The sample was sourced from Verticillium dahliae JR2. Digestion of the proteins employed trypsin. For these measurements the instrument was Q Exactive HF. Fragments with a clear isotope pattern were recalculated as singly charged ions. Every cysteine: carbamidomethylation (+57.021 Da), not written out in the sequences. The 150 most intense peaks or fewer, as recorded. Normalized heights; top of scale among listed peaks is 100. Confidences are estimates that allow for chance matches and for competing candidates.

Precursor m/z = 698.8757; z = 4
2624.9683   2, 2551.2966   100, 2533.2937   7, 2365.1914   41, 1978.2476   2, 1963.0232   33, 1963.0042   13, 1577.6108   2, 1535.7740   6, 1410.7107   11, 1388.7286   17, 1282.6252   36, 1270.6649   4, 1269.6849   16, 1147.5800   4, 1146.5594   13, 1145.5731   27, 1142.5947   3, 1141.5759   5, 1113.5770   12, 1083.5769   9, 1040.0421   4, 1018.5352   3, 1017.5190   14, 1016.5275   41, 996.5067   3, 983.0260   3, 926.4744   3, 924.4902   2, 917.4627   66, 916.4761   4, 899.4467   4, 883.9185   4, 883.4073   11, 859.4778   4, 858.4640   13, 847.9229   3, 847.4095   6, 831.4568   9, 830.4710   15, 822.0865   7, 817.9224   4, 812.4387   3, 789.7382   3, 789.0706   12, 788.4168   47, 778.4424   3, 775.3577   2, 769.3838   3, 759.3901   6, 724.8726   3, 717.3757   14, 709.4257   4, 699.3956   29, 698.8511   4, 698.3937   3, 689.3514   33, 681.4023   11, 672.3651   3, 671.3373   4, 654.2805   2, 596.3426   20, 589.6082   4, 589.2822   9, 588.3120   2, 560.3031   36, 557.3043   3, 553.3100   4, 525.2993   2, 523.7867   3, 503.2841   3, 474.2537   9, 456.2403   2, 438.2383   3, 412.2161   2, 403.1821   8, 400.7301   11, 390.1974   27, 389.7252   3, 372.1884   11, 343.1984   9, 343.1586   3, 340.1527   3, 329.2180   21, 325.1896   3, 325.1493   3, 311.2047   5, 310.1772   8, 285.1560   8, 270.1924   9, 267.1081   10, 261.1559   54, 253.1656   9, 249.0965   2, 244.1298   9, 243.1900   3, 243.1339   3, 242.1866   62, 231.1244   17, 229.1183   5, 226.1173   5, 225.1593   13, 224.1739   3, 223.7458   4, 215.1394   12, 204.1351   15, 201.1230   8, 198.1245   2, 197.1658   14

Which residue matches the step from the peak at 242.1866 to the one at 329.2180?
The two peaks differ by 87.0314; this matches serine (S), residue mass 87.0320.

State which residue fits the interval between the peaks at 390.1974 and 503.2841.
Observed difference: 113.0867. Matching residue: leucine or isoleucine (L/I). Residue mass: 113.0841.

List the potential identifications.
LKSVSSLDLRPGEKHEVEVEGIEGGK
Assignment confidence: 98%
Other possibilities: none

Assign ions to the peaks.
2551.2966 y24 | 917.4627 y9 | 242.1866 b2 | 261.1559 y3 | 788.4168 y8 | 1016.5275 y10 | 2365.1914 y22 | 560.3031 y6 | 1282.6252 y12 | 1963.0232 y18 | 689.3514 y7 | 1145.5731 y11 | 390.1974 y4 | 329.2180 b3 | 204.1351 y2 | 830.4710 b8 | 225.1593 b2-NH3 | 789.0706 y22+++ | 215.1394 internal-IE-CO | 372.1884 y4-H2O | 1410.7107 y13 | 267.1081 internal-HE | 244.1298 y3-NH3 | 270.1924 internal-LR | 403.1821 internal-SSLD | 201.1230 internal-SL | 822.0865 y23+++ | 2533.2937 y24-H2O | 847.4095 y16++ | 311.2047 b3-H2O | 229.1183 internal-LD | 899.4467 y9-H2O | 916.4761 y17-H2O++ | 671.3373 y7-H2O | 224.1739 b2-H2O | 243.1900 b2 M+1 | 812.4387 b8-H2O | 243.1339 internal-IE | 503.2841 y5 | 249.0965 internal-HE-H2O | 412.2161 internal-PGEK